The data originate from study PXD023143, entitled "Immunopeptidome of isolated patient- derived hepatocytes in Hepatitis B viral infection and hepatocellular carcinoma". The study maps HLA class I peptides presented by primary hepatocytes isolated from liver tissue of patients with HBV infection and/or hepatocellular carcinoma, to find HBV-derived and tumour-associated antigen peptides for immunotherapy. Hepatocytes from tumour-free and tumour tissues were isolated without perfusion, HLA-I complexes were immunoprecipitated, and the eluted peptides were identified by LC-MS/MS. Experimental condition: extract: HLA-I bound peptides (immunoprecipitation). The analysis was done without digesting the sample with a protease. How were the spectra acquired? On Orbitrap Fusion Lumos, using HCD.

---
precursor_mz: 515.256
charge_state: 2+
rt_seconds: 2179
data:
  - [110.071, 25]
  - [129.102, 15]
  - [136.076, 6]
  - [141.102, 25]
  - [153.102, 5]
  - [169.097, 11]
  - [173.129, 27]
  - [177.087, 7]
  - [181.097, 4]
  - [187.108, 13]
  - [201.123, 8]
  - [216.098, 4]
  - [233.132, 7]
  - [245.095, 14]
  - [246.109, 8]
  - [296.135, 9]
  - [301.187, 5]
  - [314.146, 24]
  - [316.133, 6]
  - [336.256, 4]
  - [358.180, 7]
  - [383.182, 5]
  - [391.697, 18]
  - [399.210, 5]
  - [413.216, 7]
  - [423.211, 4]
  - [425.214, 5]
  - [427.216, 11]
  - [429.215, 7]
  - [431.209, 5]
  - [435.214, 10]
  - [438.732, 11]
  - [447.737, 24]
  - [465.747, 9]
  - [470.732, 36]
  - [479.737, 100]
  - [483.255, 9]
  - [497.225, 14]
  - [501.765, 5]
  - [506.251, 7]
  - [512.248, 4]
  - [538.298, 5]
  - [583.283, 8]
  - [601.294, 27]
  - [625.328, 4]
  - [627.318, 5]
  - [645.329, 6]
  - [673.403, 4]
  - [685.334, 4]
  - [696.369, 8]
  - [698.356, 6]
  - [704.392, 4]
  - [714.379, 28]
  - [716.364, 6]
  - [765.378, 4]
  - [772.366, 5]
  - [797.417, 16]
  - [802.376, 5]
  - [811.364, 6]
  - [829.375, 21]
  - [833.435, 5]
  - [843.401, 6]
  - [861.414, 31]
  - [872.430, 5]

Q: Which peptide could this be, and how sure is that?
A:
1) APM[+15.9949]LSTVHSA, probability 0.99

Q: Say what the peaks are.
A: 479.737: y9++; 470.732: b9++; 861.414: y8+; 714.379: y7+; 601.294: y6+; 173.129: internal LS-CO; 110.071: immonium H; 141.102: a2+; 447.737: y9-CH4SO++; 314.146: y3+; 797.417: y8-CH4SO+; 245.095: internal PM[+15.9949]; 427.216: b8++; 169.097: b2+; 483.255: precursor-CH4SO++; 296.135: y3-H2O+; 696.369: y7-H2O+; 201.123: internal LS; 583.283: y6-H2O+; 177.087: y2+; 429.215: b4+; 506.251: precursor-H2O++; 413.216: y4+; 358.180: internal PM[+15.9949]L; 316.133: b3+; 645.329: internal PM[+15.9949]LSTV; 843.401: y8-H2O+; 716.364: b7+; 698.356: b7-H2O+; 399.210: y8-CH4SO++; 431.209: y8++; 425.214: internal STVH

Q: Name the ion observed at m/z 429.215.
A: The m/z 429.215 peak is b4+, meaning the first 4 residues (APML), charge 1+.

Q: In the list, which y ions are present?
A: y2, y3, y4, y6, y7, y8 and y9.